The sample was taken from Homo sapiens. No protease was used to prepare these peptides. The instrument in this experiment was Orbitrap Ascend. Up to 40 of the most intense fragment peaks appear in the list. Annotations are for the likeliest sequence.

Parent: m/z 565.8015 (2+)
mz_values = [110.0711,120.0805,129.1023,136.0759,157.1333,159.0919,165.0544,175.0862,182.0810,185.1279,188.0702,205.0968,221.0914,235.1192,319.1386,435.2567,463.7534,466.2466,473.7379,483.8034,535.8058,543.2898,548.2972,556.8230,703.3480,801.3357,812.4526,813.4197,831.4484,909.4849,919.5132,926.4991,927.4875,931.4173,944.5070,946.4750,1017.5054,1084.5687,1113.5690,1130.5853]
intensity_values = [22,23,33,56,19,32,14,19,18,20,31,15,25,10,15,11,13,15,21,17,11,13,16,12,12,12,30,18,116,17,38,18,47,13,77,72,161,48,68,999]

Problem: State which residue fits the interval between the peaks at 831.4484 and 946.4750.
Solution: A difference of 115.0266 is observed; it matches aspartate (D), residue mass 115.0269.

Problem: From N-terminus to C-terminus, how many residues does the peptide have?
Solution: Residue count: 9.

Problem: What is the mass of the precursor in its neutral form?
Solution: With 1.00728 as the proton mass, (m/z − 1.00728) × 2 = 1129.588 Da.

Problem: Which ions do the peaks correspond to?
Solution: y1 +W = 205.0968 | y2 +N = 319.1386 | y5 +RVE = 703.3480 | y6 +K = 831.4484 | y7 +D = 946.4750 | y7++ = 473.7379 | y8 +A = 1017.5054 | b2 +IA = 185.1279 | b7 = 812.4526 | b8 +N = 926.4991 | b8++ = 463.7534 | a2 = 157.1333 | precursor = 1130.5853 | immonium W = 159.0919

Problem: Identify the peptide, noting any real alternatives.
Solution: IADKRVENW
Estimated probability: 99%

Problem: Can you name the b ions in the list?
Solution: b2, b7 and b8.

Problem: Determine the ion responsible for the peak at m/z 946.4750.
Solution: m/z 946.4750 is identified as y7, representing the last 7 residues (DKRVENW), charge 1+.

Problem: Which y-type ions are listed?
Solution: y1, y2, y5, y6, y7 and y8.